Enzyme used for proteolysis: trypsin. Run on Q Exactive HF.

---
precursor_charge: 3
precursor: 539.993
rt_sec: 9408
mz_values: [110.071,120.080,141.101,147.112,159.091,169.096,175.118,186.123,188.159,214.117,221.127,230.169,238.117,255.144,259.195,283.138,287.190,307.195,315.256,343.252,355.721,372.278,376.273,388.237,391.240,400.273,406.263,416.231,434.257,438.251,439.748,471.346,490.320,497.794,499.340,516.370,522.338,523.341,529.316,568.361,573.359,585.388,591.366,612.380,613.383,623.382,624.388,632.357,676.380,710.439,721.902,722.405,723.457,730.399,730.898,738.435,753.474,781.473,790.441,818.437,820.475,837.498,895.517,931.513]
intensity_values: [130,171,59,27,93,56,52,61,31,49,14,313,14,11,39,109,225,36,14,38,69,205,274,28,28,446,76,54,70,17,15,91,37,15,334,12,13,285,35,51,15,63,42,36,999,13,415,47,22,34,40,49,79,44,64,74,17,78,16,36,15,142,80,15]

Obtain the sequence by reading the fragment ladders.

From precursor m/z 539.993 and charge 3+, the neutral mass comes to 1616.957 Da.

y ladder (C-terminus first), start = water + proton (19.018):
y1 376.273: +357.255 = K(+229.16)
y2 523.341: +147.068 = F
y3 624.388: +101.047 = T
y4 723.457: +99.069 = V
y5 837.498: +114.041 = N
From: last y ion; to: whole peptide (MH+); difference: 780.47 = a stretch of undetermined residues

Starting from a proton (1.007), the b series reads from the N-terminus:
b1 287.190: +286.183 = G with the terminal +229.16
b2 400.273: +113.083 = L/I
b3 499.340: +99.067 = V
b4 613.383: +114.043 = N
b5 710.439: +97.056 = P
b6 781.473: +71.034 = A
b7 895.517: +114.044 = N

Peptide: (tmt)-GLVNPANVTFK(tmt) | calculated mass: 1616.966 Da. The ladders do not distinguish L from I.

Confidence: 99%
Marked peaks: 120.08: immonium F, 141.10: int(PA-CO), 169.10: int(PA), 186.12: int(VN-CO), 214.12: int(VN), 230.17: tag ion, 259.20: a1+, 283.14: int(NPA), 287.19: b1+, 372.28: a2+, 376.27: y1+, 400.27: b2+, 471.35: a3+, 499.34: b3+, 523.34: y2+, 585.39: a4+, 613.38: b4+, 624.39: y3+, 710.44: b5+, 723.46: y4+, 753.47: a6+, 781.47: b6+, 820.48: y5-NH3+, 837.50: y5+, 895.52: b7+